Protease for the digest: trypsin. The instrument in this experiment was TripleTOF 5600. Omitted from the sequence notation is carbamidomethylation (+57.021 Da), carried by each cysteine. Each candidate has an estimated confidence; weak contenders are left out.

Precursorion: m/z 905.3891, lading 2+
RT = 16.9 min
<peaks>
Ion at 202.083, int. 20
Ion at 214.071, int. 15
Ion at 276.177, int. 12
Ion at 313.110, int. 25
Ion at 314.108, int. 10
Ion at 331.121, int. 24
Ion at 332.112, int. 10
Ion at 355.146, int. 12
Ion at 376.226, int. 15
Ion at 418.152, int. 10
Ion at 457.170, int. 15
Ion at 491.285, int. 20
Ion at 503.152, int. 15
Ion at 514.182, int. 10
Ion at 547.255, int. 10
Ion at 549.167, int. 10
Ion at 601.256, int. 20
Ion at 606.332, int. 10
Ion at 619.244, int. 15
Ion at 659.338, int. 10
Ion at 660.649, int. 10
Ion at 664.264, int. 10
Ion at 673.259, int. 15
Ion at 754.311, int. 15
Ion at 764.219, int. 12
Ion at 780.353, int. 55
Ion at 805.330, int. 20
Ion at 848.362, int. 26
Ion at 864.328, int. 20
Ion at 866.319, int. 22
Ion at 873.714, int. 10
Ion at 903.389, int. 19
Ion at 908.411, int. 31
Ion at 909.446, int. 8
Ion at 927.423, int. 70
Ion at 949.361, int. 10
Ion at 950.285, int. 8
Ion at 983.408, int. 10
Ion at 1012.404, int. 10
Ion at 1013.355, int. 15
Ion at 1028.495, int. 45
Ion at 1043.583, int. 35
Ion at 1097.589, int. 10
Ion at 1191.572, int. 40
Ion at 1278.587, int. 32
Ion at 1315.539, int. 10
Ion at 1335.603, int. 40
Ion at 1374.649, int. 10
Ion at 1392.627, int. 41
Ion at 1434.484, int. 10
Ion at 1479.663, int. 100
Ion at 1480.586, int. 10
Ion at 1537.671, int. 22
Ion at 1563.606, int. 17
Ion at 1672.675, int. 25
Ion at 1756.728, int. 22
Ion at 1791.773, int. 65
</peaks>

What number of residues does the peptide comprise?
It has 17 residues.

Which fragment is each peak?
491.285 = y4 | 606.332 = y5 +D | 780.353 = y7 +SS | 927.423 = y8 +F | 1028.495 = y9 +T | 1191.572 = y10 +Y | 1278.587 = y11 +S | 1335.603 = y12 +G | 1392.627 = y13 +G | 1479.663 = y14 +S | 848.362 = y16(2+) +SE | 202.083 = b2 +NS | 331.121 = b3 +E | 418.152 = b4 +S | 619.244 = b7 +GGS | 1434.484 = b14 | 909.446 = y8-H2O | 1374.649 = y13-H2O | 313.110 = b3-H2O | 314.108 = b3-NH3 | 457.170 = b5-H2O | 514.182 = b6-H2O | 866.319 = b9-NH3 | 1012.404 = b10-H2O | 1013.355 = b10-NH3 | 332.112 = int DDT

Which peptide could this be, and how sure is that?
1. NSESGGSYTFSSDDTKK, 99%

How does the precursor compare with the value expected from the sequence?
The m/z calculates to 905.3923, so the error is -3.5 ppm.